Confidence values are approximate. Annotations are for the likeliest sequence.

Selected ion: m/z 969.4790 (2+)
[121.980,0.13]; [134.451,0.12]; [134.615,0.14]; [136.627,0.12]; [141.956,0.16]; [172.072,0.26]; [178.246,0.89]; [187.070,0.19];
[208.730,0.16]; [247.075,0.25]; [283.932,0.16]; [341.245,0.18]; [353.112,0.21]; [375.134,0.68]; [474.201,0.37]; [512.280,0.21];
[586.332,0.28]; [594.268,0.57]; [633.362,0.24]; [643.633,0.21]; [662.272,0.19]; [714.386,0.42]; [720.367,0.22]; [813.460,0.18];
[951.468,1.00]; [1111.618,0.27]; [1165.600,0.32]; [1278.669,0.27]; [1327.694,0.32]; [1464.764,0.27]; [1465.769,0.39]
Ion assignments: y8 951.468, y10 1165.600, y12 1464.764, b2 247.075, b3 375.134, b4 474.201, internal PPHFD 594.268, y12 iso1 1465.769
Match: DMQVWIITPPHFDPNK - fairly high
Modified residues: none | Molecular formula: C90H132N22O24S | Share of listed intensity explained: 41% | Bond coverage: 5 of 15 | Order not fixed by the main ion series: D1-M2, W5-I6, I7-T8, P9-K16

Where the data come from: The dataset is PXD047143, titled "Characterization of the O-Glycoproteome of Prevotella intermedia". Sample source (organism): Prevotella intermedia ATCC 25611 = DSM 20706. Sample details: strain: ATCC 25611. Protein digestion was performed with trypsin. The instrument used was Orbitrap Fusion Lumos.